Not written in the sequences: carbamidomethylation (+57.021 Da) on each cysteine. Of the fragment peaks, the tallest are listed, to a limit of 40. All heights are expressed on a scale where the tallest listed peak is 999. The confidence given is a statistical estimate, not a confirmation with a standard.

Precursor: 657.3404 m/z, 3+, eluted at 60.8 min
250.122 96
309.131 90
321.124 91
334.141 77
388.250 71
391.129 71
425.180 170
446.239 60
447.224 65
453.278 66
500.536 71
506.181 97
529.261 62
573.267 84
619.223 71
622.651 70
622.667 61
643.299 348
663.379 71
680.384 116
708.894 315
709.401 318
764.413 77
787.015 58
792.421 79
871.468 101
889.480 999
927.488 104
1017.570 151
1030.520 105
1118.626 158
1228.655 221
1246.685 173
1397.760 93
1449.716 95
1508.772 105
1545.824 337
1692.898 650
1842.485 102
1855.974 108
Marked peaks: [(250.122, "a2"), (334.141, "FEG internal"), (388.250, "y4"), (425.180, "b3"), (447.224, "FEGL internal"), (573.267, "PEFQA internal"), (663.379, "y6"), (680.384, "y12^2+"), (708.894, "y13^2+"), (709.401, "y13^2+ M+1"), (764.413, "y14-18^2+"), (792.421, "y7"), (871.468, "y8-18"), (889.480, "y8"), (1017.570, "y9"), (1118.626, "y10"), (1228.655, "y11-18"), (1246.685, "y11"), (1545.824, "y14"), (1692.898, "y15"), (1855.974, "y16")]
Best hit: NYFEGLQTKPEFQAAVK (0.99)
Modifications: none
Elemental formula: C91H136N22O27
Calculated mass: 1968.9945 Da
Mass error: +2.5 ppm
Protein: Apolipoprotein A-II (A0A8D0A0J5)
Order not fixed by the main ion series: F12-Q13, A14-K17

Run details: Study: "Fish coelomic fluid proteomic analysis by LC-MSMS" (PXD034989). Protease used: trypsin. Data were collected on timsTOF Pro.